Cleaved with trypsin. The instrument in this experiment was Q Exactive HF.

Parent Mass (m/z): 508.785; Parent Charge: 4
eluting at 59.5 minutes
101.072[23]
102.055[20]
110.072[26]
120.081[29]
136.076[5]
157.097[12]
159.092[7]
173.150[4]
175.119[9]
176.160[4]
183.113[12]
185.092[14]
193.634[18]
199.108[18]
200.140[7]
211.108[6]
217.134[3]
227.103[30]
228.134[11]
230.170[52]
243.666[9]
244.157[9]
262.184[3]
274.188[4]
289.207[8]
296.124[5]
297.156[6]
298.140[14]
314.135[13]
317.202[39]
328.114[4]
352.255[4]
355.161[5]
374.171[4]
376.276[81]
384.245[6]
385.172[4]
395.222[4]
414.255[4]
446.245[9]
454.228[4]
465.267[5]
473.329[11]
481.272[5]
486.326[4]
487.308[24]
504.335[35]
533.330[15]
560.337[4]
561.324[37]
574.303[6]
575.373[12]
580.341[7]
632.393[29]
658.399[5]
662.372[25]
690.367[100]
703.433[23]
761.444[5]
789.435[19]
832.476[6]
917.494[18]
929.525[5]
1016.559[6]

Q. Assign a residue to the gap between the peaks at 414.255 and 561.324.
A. A residue mass of 147.068, that of phenylalanine (F), matches the observed gap of 147.069.

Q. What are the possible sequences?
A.
1. (+229.16)-SPFEVQVSPEAGAQK(+229.16) | 99%

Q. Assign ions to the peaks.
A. {"101.072": "imm(Q)", "102.055": "imm(E)", "120.081": "imm(F)", "157.097": "int. SP-CO", "185.092": "int. SP", "199.108": "int. PE-CO", "200.140": "int. VQ-CO", "227.103": "int. PE", "228.134": "int. VQ", "230.170": "cleaved tag", "244.157": "y2-NH3²⁺", "289.207": "a1", "296.124": "int. SPE-H2O", "298.140": "int. PEA", "314.135": "int. SPE", "317.202": "b1", "355.161": "int. PEAG", "374.171": "int. PFE", "376.276": "y1", "385.172": "int. SPEA", "414.255": "b2", "465.267": "y7²⁺", "486.326": "y2-H2O", "487.308": "y2-NH3", "504.335": "y2", "533.330": "a3", "561.324": "b3", "575.373": "y3", "632.393": "y4", "662.372": "a4", "690.367": "b4", "703.433": "y5", "761.444": "a5", "789.435": "b5", "832.476": "y6", "917.494": "b6", "929.525": "y7", "1016.559": "b7"}